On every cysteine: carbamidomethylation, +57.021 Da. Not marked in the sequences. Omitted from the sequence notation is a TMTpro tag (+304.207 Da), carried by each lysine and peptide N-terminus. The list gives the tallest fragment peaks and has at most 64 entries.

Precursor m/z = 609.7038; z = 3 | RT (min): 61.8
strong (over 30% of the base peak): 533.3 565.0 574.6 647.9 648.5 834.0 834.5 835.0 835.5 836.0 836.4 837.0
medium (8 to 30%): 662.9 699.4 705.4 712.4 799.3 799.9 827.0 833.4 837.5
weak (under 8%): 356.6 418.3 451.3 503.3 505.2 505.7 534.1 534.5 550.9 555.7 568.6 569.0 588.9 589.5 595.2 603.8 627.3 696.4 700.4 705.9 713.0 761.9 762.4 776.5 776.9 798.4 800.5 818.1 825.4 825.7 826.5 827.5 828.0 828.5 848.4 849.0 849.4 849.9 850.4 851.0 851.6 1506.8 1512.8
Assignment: LDYKPVVQTR
Certainty: 0.99
Mods: only the fixed ones; Elemental formula: C71[13C]14H141N17[15N]4O22; Theoretical neutral mass: 1826.0911 Da; Bond coverage: 8 of 9; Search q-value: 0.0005; Order not shown by the fragments: P5-V6
Matched peaks:
503.3  y4
699.4  y6
647.9  y8^2+
705.4  y9^2+
418.3  b1
533.3  b2
696.4  b3
565.0  b4^2+
662.9  b6^2+
712.4  b7^2+
776.5  b8^2+
827.0  b9^2+
505.2  a2
700.4  y6 isotope

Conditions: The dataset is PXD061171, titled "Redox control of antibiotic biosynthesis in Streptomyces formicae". The analysed material came from Streptomyces formicae. The peptides come from proteins digested with trypsin. The instrument in this experiment was Orbitrap Eclipse; ions were fragmented by CID. Fragment m/z values are accurate only to about 0.5.